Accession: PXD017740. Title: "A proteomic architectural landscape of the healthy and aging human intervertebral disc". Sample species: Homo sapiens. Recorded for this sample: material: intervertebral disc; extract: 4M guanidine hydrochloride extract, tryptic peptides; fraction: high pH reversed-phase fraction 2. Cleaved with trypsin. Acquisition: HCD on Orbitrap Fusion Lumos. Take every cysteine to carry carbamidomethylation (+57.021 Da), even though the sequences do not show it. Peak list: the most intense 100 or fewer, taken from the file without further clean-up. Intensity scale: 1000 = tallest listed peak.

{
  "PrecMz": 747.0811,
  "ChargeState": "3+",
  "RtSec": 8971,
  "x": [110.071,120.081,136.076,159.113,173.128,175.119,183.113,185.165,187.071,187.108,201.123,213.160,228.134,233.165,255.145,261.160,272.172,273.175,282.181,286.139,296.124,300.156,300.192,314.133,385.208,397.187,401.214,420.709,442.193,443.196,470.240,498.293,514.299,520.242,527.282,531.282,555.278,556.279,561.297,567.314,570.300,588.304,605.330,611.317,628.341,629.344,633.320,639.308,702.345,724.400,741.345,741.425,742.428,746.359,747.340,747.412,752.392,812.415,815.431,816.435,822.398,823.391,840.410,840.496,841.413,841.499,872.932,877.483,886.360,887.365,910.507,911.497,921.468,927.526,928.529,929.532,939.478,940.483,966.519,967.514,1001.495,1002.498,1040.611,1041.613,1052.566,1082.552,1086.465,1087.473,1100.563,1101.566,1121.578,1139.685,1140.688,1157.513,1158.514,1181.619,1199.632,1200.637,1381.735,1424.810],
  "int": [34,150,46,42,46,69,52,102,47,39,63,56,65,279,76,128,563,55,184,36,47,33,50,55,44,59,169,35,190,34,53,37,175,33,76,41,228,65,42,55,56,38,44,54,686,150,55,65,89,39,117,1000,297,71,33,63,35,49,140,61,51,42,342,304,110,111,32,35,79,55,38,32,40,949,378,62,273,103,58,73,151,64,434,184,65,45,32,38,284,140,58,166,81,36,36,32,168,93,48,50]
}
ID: FLPSEQIQ[+0.9840]GVVISVINLEPR - 98%
PTMs: deamidation on Q8; Chemical formula: C102H167N25O31; Calculated monoisotopic mass: 2238.2260 Da; Mass error: -2.0 ppm; Backbone bonds with an ion: 14 of 19; Species: Homo sapiens; Stretches of unproven order: F1-L2, P3-Q6, Q8-G9
Peak identities: 175.119 (y1+) | 272.172 (y2+) | 401.214 (y3+) | 514.299 (y4+) | 628.341 (y5+) | 741.425 (y6+) | 840.496 (y7+) | 927.526 (y8+) | 1040.611 (y9+) | 1139.685 (y10+) | 1424.810 (y13+) | 261.160 (b2+) | 702.345 (b6+) | 815.431 (b7+) | 1001.495 (b9+) | 1100.563 (b10+) | 1199.632 (b11+) | 255.145 (y2-NH3+) | 611.317 (y5-NH3+) | 724.400 (y6-NH3+) | 910.507 (y8-NH3+) | 1082.552 (b10-H2O+) | 1181.619 (b11-H2O+) | 1381.735 (b13-H2O+) | 233.165 (a2+) | 159.113 (internal-SV-CO) | 173.128 (internal-IS-CO) | 183.113 (internal-IS-H2O) | 185.165 (internal-VI-CO) | 187.071 (internal-Q[+0.9840]G) | 187.108 (internal-SV) | 201.123 (internal-IS) | 213.160 (internal-VI) | 228.134 (internal-IN) | 282.181 (internal-VIS-H2O) | 286.139 (internal-Q[+0.9840]GV) | 296.124 (internal-PSE-H2O) | 300.156 (internal-IQ[+0.9840]G) | 300.192 (internal-VIS) | 314.133 (internal-PSE) | 385.208 (internal-Q[+0.9840]GVV) | 442.193 (internal-PSEQ) | 555.278 (internal-PSEQI) | 120.081 (imm(F)) | 273.175 (y2+ M+1) | 443.196 (internal-PSEQ M+1) | 556.279 (internal-PSEQI M+1) | 629.344 (y5+ M+1) | 742.428 (y6+ M+1) | 816.435 (b7+ M+1) | 841.499 (y7+ M+1) | 928.529 (y8+ M+1) | 929.532 (y8+ M+2) | 1002.498 (b9+ M+1) | 1041.613 (y9+ M+1) | 1101.566 (b10+ M+1) | 1140.688 (y10+ M+1) | 1200.637 (b11+ M+1)